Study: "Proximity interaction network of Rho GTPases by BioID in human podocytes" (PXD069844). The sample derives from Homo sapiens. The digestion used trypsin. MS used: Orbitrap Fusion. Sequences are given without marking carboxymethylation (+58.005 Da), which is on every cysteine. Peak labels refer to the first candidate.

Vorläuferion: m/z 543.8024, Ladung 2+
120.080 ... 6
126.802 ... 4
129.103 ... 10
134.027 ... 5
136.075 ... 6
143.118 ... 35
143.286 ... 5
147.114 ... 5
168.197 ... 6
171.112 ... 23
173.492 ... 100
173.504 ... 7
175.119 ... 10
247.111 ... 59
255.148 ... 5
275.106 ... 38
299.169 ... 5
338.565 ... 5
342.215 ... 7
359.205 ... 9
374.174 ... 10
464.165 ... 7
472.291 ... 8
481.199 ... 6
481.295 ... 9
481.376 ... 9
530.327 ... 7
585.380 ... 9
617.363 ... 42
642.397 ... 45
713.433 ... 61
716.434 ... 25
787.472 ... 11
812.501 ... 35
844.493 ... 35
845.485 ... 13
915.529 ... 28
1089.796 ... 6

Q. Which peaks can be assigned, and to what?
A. 134.027 = a1 | 175.119 = y1 | 247.111 = a2 | 255.148 = y2-17 | 275.106 = b2 | 359.205 = y3 | 374.174 = b3 | 472.291 = y4 | 585.380 = y5 | 642.397 = y6 | 713.433 = y7 | 812.501 = y8

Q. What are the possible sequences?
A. CLVAGLLSPR (prob. 99%)
Probable second peptide in the scan: GLAGAVSELLR [z=2] - 171.112 = b2 | 617.363 = y5 | 716.434 = y6 | 787.472 = y7 | 844.493 = y8 | 915.529 = y9